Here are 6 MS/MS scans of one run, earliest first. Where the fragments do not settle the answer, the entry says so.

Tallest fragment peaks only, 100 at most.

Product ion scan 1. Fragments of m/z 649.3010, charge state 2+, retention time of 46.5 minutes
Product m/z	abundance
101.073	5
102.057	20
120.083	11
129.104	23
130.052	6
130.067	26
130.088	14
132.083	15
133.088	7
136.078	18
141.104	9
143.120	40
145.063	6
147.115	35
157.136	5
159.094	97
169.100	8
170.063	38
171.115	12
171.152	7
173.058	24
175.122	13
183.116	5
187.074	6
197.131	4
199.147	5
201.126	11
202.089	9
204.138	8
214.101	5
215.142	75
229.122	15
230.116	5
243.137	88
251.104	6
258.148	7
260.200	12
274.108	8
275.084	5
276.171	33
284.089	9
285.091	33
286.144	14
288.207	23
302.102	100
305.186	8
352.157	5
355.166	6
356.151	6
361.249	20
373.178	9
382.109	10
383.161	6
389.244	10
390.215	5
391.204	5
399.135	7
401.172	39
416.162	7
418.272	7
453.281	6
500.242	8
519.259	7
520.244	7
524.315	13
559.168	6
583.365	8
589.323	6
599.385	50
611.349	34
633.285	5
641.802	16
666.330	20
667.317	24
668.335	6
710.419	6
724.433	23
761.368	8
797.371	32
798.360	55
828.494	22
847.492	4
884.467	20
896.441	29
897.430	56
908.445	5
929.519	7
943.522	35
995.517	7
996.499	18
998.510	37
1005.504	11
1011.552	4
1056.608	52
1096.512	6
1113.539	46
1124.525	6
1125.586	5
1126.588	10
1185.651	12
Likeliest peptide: DGEVVMFEN[+0.9840]TR, highly likely, 85% or anything else, less likely, 15%
Mass error: +16.8 ppm
Intensity explained: 26%
Fragment ions: 102.057 is imm(E), 120.083 is imm(F), 145.063 is a2, 173.058 is b2, 175.122 is y1, 274.108 is a3, 276.171 is y2, 284.089 is b3-H2O, 286.144 is internal-GEV, 302.102 is b3, 373.178 is a4, 383.161 is b4-H2O, 391.204 is y3, 401.172 is b4, 500.242 is b5, 520.244 is y4, 667.317 is y5, 798.360 is y6, 897.430 is y7, 996.499 is y8

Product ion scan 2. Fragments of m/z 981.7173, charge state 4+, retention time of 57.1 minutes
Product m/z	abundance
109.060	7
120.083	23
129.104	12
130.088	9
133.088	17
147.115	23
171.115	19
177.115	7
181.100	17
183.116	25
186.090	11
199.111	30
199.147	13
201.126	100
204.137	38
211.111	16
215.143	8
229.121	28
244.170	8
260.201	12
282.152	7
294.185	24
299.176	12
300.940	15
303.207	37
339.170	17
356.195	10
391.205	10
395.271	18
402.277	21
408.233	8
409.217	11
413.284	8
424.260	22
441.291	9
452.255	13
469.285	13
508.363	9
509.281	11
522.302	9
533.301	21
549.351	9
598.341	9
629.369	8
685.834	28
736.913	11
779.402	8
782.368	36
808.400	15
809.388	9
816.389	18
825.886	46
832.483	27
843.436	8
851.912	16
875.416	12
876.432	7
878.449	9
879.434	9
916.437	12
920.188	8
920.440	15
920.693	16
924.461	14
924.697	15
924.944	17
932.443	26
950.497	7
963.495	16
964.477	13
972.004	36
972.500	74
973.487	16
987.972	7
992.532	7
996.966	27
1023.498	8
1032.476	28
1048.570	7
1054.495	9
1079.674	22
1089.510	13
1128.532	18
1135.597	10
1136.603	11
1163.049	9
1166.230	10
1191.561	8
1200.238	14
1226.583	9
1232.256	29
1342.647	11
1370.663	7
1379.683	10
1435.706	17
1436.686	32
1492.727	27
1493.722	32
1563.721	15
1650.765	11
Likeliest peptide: EVPTIGFIAHMDTADFNAENVSPQFHENYDGSEIK picked at isotope +1, highly likely, 90%
Intensity explained: 31%
Fragment ions: 120.083 is imm(F), 129.104 is y1-H2O, 130.088 is y1-NH3, 147.115 is y1, 201.126 is a2, 211.111 is b2-H2O, 229.121 is b2, 260.201 is y2, 409.217 is b4-H2O, 522.302 is b5-H2O, 533.301 is y5, 782.368 is y13²⁺, 825.886 is y14²⁺, 875.416 is y15²⁺, 932.443 is y16²⁺, 996.966 is y17²⁺, 1032.476 is y18²⁺, 1089.510 is y19²⁺, 1128.532 is b21-NH3²⁺, 1163.049 is y20²⁺, 1232.256 is y33³⁺, 1563.721 is y13, 1650.765 is y14

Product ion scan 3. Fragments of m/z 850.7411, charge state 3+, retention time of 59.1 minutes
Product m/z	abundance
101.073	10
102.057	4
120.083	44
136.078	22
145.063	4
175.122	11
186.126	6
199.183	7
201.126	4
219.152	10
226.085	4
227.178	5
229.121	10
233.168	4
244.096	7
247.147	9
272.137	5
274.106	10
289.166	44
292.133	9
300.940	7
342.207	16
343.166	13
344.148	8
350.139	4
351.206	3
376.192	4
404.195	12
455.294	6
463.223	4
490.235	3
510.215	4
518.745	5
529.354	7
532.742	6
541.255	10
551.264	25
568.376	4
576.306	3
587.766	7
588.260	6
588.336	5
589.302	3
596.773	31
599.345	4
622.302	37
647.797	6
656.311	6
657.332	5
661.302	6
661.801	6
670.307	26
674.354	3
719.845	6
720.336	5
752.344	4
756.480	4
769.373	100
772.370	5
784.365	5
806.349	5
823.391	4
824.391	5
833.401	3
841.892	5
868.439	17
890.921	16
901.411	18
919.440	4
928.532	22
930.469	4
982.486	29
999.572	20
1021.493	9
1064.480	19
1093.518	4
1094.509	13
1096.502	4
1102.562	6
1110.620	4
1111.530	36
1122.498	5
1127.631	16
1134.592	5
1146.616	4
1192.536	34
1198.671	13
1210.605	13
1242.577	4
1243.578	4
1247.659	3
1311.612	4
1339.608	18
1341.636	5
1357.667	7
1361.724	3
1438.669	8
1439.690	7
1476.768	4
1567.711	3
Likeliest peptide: SGEINRDEYQFVENVFAFDNR picked at isotope +1, almost certain, 99%
Intensity explained: 71%
Fragment ions: 101.073 is imm(Q), 102.057 is imm(E), 120.083 is imm(F), 136.078 is imm(Y), 145.063 is b2, 175.122 is y1, 201.126 is internal-VE-CO, 219.152 is internal-FV-CO, 226.085 is internal-EN-H2O, 229.121 is internal-VE, 244.096 is internal-EN, 247.147 is internal-FV, 272.137 is y2-NH3, 274.106 is b3, 289.166 is y2, 292.133 is internal-YQ, 343.166 is internal-VEN, 376.192 is internal-FVE, 404.195 is y3, 490.235 is internal-FVEN, 532.742 is b9²⁺, 551.264 is y4, 587.766 is b10-H2O²⁺, 588.260 is b10-NH3²⁺, 596.773 is b10²⁺, 622.302 is y5, 661.302 is b11-H2O²⁺, 661.801 is b11-NH3²⁺, 670.307 is b11²⁺, 719.845 is b12²⁺, 752.344 is y6-NH3, 769.373 is y6, 772.370 is b7, 784.365 is b13²⁺, 868.439 is y7, 890.921 is b15²⁺, 901.411 is b8, 982.486 is y8, 1064.480 is b9, 1093.518 is y9-H2O, 1094.509 is y9-NH3, 1111.530 is y9, 1192.536 is b10, 1210.605 is y10, 1311.612 is a11, 1339.608 is b11, 1357.667 is y11, 1438.669 is b12, 1567.711 is b13

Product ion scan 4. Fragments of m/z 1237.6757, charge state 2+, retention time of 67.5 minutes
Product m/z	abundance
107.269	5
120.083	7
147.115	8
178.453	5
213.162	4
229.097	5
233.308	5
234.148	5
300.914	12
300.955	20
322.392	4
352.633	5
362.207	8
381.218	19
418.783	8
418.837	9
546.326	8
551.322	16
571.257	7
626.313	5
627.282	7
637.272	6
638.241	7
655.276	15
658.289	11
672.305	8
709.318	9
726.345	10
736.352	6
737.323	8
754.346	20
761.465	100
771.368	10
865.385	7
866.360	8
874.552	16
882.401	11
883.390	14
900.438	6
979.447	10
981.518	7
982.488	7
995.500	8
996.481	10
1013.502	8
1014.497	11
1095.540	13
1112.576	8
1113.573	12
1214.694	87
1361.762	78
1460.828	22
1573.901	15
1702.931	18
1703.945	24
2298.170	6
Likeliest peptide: LSENNNVELVFPNELPLGLFSK picked at isotope +1, almost certain, 99%
Intensity explained: 68%
Fragment ions: 120.083 is imm(F), 147.115 is y1, 213.162 is internal-LV, 229.097 is internal-NN, 234.148 is y2, 381.218 is y3, 551.322 is y5, 655.276 is b6-NH3, 672.305 is b6, 754.346 is b7-NH3, 761.465 is y7, 771.368 is b7, 874.552 is y8, 882.401 is b8-H2O, 883.390 is b8-NH3, 995.500 is b9-H2O, 996.481 is b9-NH3, 1013.502 is b9, 1014.497 is b9 M+1, 1095.540 is b10-NH3, 1112.576 is b10, 1113.573 is b10 M+1, 1214.694 is y11, 1361.762 is y12, 1460.828 is y13, 1573.901 is y14

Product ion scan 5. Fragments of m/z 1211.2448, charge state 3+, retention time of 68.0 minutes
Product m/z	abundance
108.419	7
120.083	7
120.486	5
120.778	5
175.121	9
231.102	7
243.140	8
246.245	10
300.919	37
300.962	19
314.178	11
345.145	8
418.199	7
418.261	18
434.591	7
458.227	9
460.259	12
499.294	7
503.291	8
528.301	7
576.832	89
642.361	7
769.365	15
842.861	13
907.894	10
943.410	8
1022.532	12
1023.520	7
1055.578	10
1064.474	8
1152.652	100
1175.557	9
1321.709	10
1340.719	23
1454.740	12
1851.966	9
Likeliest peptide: AEGNDEAHQLDEDFLEALEYGMPPTGGLGIGIDR picked at isotope +2, less likely, 30% or AEGN[+0.9840]DEAHQLDEDFLEALEYGMPPTGGLGIGIDR picked at isotope +1, less likely, 20% or AEGNDEAHQ[+0.9840]LDEDFLEALEYGMPPTGGLGIGIDR picked at isotope +1, less likely, 5% or anything else, about even, 45%
The 1 Da shift has two readings: isotope or deamidation.
Fragment ions (top candidate): 120.083 is imm(F), 175.121 is y1, 314.178 is internal-LEA, 460.259 is y4, 528.301 is y11²⁺, 576.832 is y12²⁺, 642.361 is y13²⁺, 842.861 is b15²⁺, 1152.652 is y12, 1340.719 is y14

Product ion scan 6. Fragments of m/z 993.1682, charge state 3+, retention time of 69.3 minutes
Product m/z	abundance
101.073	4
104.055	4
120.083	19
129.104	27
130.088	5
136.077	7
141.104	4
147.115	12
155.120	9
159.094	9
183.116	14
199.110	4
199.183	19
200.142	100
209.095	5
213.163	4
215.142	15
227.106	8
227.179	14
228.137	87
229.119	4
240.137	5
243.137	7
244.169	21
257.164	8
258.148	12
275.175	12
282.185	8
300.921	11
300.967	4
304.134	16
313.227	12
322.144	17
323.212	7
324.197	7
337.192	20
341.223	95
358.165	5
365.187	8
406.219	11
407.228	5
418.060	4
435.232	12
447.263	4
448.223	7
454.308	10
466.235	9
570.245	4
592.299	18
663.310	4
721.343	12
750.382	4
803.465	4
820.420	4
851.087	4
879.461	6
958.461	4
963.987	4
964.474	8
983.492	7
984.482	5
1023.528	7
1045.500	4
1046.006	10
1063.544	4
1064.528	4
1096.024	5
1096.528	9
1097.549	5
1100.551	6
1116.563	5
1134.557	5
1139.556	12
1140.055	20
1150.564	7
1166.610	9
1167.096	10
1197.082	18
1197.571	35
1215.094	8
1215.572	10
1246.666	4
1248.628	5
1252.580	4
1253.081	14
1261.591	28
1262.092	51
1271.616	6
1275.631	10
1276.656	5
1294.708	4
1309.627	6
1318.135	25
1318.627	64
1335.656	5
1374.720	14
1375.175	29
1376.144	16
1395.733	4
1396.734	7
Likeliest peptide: NLLLEDSTYTIETLRDDYVEWMQK picked at isotope +2, almost certain, 99%
Intensity explained: 58%
Fragment ions: 101.073 is imm(Q), 104.055 is imm(M), 129.104 is y1-H2O, 130.088 is y1-NH3, 136.077 is imm(Y), 147.115 is y1, 159.094 is imm(W), 199.183 is internal-LL-CO, 200.142 is a2, 215.142 is internal-TI, 227.179 is internal-LL, 228.137 is b2, 229.119 is internal-VE, 243.137 is internal-LE, 257.164 is y2-H2O, 258.148 is y2-NH3, 275.175 is y2, 313.227 is a3, 323.212 is b3-H2O, 324.197 is b3-NH3, 341.223 is b3, 358.165 is internal-LED, 406.219 is y3, 454.308 is b4, 592.299 is y4, 721.343 is y5, 820.420 is y6, 963.987 is y15²⁺, 1139.556 is y18²⁺, 1140.055 is y18²⁺ M+1, 1252.580 is y20-H2O²⁺, 1253.081 is y20-NH3²⁺, 1261.591 is y20²⁺, 1262.092 is y20²⁺ M+1, 1309.627 is y21-NH3²⁺, 1318.135 is y21²⁺, 1318.627 is y21²⁺ M+1

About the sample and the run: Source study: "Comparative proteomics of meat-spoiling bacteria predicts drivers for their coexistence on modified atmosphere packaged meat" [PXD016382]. Sample details: material: bacterial cells; medium: meat simulation medium; time: exponential growth phase. Enzymatic digestion was performed using trypsin. Mass spectrometer: Q Exactive HF-X. Fragmentation method: HCD.